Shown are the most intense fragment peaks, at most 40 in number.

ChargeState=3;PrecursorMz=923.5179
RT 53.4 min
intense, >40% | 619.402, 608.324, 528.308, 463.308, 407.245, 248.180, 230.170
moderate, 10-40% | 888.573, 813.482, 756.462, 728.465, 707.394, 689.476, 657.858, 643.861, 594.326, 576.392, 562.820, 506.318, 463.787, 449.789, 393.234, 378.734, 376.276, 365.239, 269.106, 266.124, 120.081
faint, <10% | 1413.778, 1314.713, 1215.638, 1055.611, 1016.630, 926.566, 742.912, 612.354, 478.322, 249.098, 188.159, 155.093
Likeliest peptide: [+229.1629]-YLLHGLEC[+57.0215]VVAMHQAQLISK[+229.1629] - almost certain, 99%
Theoretical neutral mass: 2767.5283 Da
Intensity explained: 83%
Backbone bonds with an ion: 17 of 19
Stretches of unproven order: M12-H13, A15-Q16
Identified fragments: {"y_1 +K[+229.1629]": 376.276, "y_2 +S": 463.308, "y_3 +I": 576.392, "y_4 +L": 689.476, "y_6 +AQ": 888.573, "y_7 +Q": 1016.630, "b_1 +[+229.1629]-Y": 393.234, "b_2 +L": 506.318, "b_3 +L": 619.402, "b_4 +H": 756.462, "b_4++": 378.734, "b_5 +G": 813.482, "b_5++": 407.245, "b_6 +L": 926.566, "b_6++": 463.787, "b_7 +E": 1055.611, "b_7++": 528.308, "b_8 +C[+57.0215]": 1215.638, "b_8++": 608.324, "b_9 +V": 1314.713, "b_9++": 657.858, "b_10 +V": 1413.778, "b_10++": 707.394, "b_11++ +A": 742.912, "a_1": 365.239, "a_2": 478.322, "a_4": 728.465, "int HQ": 266.124, "int MH": 269.106, "whole tag": 230.170}

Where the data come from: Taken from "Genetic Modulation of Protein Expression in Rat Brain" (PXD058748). Organism(s): Rattus norvegicus. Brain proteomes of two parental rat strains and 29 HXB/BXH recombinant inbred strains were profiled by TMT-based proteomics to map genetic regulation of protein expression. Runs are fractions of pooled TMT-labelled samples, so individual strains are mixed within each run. Sample details: material: whole brain. Peptides were produced with trypsin as the protease. Instrument: Orbitrap Fusion, HCD.